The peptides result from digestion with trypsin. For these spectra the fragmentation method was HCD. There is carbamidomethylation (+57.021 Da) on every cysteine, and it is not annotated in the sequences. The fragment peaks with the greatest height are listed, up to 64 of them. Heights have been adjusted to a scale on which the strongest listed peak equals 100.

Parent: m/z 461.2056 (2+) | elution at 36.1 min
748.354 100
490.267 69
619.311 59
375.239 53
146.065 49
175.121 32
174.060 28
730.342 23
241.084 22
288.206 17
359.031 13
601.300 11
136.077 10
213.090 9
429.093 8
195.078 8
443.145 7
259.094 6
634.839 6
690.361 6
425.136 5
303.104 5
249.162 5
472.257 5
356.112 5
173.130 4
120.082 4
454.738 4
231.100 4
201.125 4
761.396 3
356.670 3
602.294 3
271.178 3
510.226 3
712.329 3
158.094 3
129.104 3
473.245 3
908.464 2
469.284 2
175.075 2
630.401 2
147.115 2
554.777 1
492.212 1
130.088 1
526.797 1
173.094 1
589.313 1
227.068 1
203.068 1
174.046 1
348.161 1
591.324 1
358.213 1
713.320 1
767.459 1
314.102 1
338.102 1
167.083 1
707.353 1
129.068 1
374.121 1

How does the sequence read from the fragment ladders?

Charge 2+ and m/z 461.2056 put the neutral mass of the precursor at 920.397 Da.

In the y series, reading runs from the C-terminus and begins at water plus a proton (19.018):
y1 175.121: +156.103 = R
y2 288.206: +113.085 = L/I
y3 375.239: +87.033 = S
y4 490.267: +115.028 = D
y5 619.311: +129.044 = E
y6 748.354: +129.043 = E
From the final y ion to the full peptide (MH+): 173.05 = M with the terminal +42.01

b ions, from the N-terminus, starting at a proton (1.007):
b1 174.060: +173.053 = M with the terminal +42.01
b2 303.104: +129.044 = E

The peptide that matches is [Acetyl]-MEEDSIR, with a calculated mass of 920.391 Da. Caveat: nothing in these steps tells L from I.

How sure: 99%
Identified fragments:
m/z 146.065: a1+
m/z 158.094: y1-NH3+
m/z 173.130: SI-CO internal
m/z 174.060: b1+
m/z 175.075: DS-CO internal
m/z 175.121: y1+
m/z 201.125: SI internal
m/z 203.068: DS internal
m/z 231.100: EE-CO internal
m/z 241.084: EE-H2O internal
m/z 259.094: EE internal
m/z 271.178: y2-NH3+
m/z 288.206: y2+
m/z 303.104: b2+
m/z 356.112: EED-H2O internal
m/z 358.213: y3-NH3+
m/z 374.121: EED internal
m/z 375.239: y3+
m/z 472.257: y4-H2O+
m/z 473.245: y4-NH3+
m/z 490.267: y4+
m/z 601.300: y5-H2O+
m/z 619.311: y5+
m/z 730.342: y6-H2O+
m/z 748.354: y6+